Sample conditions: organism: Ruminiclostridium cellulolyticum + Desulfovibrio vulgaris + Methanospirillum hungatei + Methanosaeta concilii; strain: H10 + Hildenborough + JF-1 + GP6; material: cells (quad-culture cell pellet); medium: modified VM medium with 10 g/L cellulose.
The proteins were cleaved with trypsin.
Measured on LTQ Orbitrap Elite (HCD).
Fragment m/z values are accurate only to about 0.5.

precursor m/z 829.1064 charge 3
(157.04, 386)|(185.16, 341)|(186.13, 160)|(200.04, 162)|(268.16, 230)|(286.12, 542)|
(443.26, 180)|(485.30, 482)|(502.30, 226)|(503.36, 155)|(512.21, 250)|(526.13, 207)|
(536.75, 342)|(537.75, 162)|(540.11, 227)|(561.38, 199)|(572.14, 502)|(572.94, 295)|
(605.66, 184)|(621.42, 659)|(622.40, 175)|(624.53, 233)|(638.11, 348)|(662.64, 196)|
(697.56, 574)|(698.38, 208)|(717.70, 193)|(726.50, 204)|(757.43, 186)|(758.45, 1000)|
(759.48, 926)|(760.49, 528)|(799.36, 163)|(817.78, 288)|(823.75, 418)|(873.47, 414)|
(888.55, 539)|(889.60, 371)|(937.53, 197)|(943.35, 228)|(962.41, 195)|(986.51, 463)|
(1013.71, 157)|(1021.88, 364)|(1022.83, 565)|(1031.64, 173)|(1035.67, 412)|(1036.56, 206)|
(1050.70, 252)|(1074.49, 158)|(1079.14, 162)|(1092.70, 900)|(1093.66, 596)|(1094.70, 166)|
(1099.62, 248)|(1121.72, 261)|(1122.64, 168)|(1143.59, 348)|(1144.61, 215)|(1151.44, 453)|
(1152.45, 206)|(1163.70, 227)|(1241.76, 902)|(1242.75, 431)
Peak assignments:
mz,ion
502.30,y4
888.55,y8
1035.67,y9
1092.70,y10
1163.70,y11
1021.88,y19^2
1151.44,y21^2
185.16,b2
443.26,b4
937.53,b8
1050.70,b9
526.13,b9^2
1121.72,b10
561.38,b10^2
697.56,b13^2
799.36,b15^2
286.12,a3
157.04,a2 or y1-18
889.60,y8+i
1036.56,y9+i
1093.66,y10+i
1122.64,b10+i
Top hit: AIEEPLRQIASNAGFEGSIVVER (prob. 99%)
Mods: none | Chemical formula: C108H177N31O36 | Theoretical neutral mass: 2484.2973 Da | Share of listed intensity explained: 36% | Backbone bonds with an ion: 10 of 22